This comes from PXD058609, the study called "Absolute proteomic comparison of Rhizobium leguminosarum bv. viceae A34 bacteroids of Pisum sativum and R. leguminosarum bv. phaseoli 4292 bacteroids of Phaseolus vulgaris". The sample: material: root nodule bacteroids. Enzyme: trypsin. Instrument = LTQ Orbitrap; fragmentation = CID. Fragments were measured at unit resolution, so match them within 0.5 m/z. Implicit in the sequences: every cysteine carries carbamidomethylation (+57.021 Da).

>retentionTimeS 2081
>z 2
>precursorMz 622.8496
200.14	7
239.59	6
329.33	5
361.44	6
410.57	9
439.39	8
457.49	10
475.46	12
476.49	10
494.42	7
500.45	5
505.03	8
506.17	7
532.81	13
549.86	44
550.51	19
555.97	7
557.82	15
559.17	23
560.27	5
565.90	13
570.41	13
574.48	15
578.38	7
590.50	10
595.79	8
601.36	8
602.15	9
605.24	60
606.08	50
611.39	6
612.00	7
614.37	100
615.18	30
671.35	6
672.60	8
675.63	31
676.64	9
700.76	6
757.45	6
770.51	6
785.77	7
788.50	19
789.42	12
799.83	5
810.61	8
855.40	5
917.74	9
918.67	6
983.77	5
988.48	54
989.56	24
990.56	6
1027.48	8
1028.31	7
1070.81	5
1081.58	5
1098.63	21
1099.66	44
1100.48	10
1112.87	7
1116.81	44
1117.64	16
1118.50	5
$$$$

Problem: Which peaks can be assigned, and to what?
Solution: b_4-H2O 439.39 | b_4 457.49 | y_4 475.46 | b_10^2+ or y_10-H2O^2+ 549.86 | y_10^2+ 559.17 | b_5 570.41 | y_5 574.48 | b_6 671.35 | y_6 675.63 | y_6 13C 676.64 | y_7 788.50 | y_7 13C 789.42 | y_8 917.74 | y_8 13C 918.67 | y_9 988.48 | y_9 13C 989.56 | b_9 1027.48 | b_10-NH3 1081.58 | b_10 1098.63 | y_10-NH3 1099.66 | y_10-NH3 13C 1100.48 | y_10 1116.81 | y_10 13C 1117.64

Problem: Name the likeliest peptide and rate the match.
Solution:
#1 KQAELTVEQAK: 99%

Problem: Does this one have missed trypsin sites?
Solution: 1 altogether: after K1.

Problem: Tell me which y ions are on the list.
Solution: y4, y5, y6, y7, y8, y9 and y10.

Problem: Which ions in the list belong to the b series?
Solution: b4, b5, b6, b9 and b10.

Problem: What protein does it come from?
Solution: Phasin (E0H31_22585, A0A8G2IZX3, Rhizobium leguminosarum), residues 108 to 118.